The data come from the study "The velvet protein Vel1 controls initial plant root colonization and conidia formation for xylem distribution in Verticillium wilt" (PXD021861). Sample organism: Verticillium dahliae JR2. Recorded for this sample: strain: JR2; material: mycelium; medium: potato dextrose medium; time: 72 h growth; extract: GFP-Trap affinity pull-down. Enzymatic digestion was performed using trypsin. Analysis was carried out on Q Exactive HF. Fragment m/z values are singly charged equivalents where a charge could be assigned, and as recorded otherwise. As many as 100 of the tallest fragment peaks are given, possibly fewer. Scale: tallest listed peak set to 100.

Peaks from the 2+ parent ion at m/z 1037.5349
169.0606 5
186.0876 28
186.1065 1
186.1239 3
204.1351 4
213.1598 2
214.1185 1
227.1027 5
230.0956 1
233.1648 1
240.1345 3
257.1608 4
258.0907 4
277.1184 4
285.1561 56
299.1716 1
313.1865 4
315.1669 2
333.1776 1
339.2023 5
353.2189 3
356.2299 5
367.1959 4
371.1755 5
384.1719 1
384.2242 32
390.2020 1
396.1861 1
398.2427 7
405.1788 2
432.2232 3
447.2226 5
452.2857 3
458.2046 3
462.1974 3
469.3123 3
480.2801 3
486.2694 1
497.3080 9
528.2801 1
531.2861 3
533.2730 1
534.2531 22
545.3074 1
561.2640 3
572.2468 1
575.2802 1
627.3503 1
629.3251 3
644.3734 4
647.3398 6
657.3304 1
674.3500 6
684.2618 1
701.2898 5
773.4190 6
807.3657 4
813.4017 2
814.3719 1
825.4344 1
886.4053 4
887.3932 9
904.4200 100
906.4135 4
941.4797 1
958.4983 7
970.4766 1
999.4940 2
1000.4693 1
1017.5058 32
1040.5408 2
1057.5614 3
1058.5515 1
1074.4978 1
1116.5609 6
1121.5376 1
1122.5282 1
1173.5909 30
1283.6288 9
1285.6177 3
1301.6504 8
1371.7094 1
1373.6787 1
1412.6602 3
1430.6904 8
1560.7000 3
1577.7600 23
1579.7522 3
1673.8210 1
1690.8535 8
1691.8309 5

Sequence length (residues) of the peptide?
It has 19 residues.

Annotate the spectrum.
y8: 904.4200
b3: 285.1561
y9: 1017.5058
b4: 384.2242
y11: 1173.5909
b2: 186.0876
y14: 1577.7600
y5: 534.2531
y8-NH3: 887.3932
b5: 497.3080
y12-H2O: 1283.6288
y12: 1301.6504
y13: 1430.6904
y15: 1690.8535
int. QGVL: 398.2427
b9: 958.4983
y10: 1116.5609
y6: 647.3398
b7: 773.4190
int. PC[Carbamidomethyl]ISNE: 701.2898
a4: 356.2299
int. LPC[Carbamidomethyl]: 371.1755
y4: 447.2226
b2-NH3: 169.0606
b6: 644.3734
b4-NH3: 367.1959
y2: 204.1351
int. NVV: 313.1865
y8-H2O: 886.4053
int. PC[Carbamidomethyl]: 258.0907
a3: 257.1608
y7: 807.3657
int. FE: 277.1184
b10: 1057.5614
b5-NH3: 480.2801
a5: 469.3123
int. PC[Carbamidomethyl]IS: 458.2046
y6-H2O: 629.3251
y2-H2O: 186.1239
int. FEQG: 462.1974
b10-NH3: 1040.5408
int. FEQ: 405.1788
y3-H2O: 315.1669
y9-H2O: 999.4940
int. VI: 213.1598
b9-NH3: 941.4797
y3: 333.1776
b6-NH3: 627.3503
int. NV: 214.1185
y9-NH3: 1000.4693
y15-NH3: 1673.8210
int. IFE: 390.2020
int. PC[Carbamidomethyl]-CO: 230.0956
int. PC[Carbamidomethyl]ISN: 572.2468

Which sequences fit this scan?
ANVVIFEQGVLPC[Carbamidomethyl]ISNEGK (confidence 99%)

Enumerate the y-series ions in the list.
y2, y3, y4, y5, y6, y7, y8, y9, y10, y11, y12, y13, y14 and y15.

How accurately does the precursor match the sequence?
From the calculated m/z, 1037.5355, an error of -0.6 ppm follows.